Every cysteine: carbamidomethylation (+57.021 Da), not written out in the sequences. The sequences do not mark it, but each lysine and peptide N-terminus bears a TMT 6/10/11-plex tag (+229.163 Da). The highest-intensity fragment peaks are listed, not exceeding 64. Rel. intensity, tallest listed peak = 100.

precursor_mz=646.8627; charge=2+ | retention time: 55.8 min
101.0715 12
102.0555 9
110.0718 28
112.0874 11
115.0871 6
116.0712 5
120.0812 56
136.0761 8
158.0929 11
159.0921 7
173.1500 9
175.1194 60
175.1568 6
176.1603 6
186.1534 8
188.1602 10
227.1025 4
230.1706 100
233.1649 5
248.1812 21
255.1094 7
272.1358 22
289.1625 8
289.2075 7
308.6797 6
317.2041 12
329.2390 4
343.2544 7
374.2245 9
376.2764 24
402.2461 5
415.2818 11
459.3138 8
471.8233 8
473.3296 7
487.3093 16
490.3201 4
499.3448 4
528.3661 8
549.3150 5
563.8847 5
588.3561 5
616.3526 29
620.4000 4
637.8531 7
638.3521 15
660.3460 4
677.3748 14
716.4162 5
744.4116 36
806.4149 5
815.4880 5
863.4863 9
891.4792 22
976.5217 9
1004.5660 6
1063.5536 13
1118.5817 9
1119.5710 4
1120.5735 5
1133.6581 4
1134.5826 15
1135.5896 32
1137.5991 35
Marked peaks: 101.0715 (imm Q) | 102.0555 (imm E) | 112.0874 (imm R-NH3) | 120.0812 (imm F) | 158.0929 (y1-NH3) | 175.1194 (y1) | 230.1706 (whole tag) | 272.1358 (y2-NH3) | 289.1625 (y2) | 289.2075 (a1) | 317.2041 (b1) | 374.2245 (b2) | 402.2461 (y3) | 459.3138 (a3) | 487.3093 (b3) | 549.3150 (y4) | 588.3561 (a4) | 616.3526 (b4) | 637.8531 (precursor-H2O^2) | 638.3521 (precursor-NH3^2) | 660.3460 (y5-NH3) | 677.3748 (y5) | 716.4162 (a5) | 744.4116 (b5) | 806.4149 (y6) | 863.4863 (a6) | 891.4792 (b6) | 976.5217 (y8) | 1004.5660 (b7)
Best candidate: SGLEQFINR (confident, 99%)
Modified residues: only the fixed ones | Elemental formula: C54[13C]4H94N15[15N]O17 | Error: +1.6 ppm | Backbone bonds with an ion: 8 of 8 | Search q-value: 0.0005 | Protein: Sorting nexin 12 (SNX12, A0A669EYQ6) | Protein positions: 121-129 | Taxon: Oreochromis niloticus | Order not fixed by the main ion series: none

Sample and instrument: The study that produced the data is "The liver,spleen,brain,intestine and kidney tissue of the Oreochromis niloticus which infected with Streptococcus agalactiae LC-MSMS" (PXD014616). Derived from Oreochromis niloticus niloticus. The sample: fraction: 5. Digestion protease: trypsin. Fragmentation was carried out by HCD, with Q Exactive as the instrument.